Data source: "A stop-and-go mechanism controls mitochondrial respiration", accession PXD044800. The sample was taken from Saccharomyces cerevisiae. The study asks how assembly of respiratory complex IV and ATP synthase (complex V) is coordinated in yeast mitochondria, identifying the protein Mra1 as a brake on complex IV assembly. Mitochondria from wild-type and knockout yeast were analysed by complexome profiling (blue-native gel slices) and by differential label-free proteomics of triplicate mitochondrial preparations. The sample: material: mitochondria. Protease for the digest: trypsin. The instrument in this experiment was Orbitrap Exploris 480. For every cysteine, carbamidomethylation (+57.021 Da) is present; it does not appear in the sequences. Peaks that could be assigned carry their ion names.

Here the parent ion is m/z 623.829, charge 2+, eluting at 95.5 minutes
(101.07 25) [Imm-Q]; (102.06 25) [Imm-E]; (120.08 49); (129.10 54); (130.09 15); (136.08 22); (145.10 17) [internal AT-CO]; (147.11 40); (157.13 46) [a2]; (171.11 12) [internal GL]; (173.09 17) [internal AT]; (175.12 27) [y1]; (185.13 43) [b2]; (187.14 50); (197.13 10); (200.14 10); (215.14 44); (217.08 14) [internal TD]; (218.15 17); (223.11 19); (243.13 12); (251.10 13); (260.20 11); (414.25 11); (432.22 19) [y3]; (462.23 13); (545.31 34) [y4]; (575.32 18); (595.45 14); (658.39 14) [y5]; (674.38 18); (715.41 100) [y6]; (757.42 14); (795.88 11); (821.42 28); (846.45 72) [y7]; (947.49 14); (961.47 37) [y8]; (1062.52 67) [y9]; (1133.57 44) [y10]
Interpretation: LATDMGLLQER (0.99)
Modified residues: none
Elemental formula: C52H91N15O18S
Calculated monoisotopic mass: 1245.6387 Da
Bond coverage: 9 of 10
Organism: Saccharomyces cerevisiae
Residues whose order the peaks leave open: Q9-E10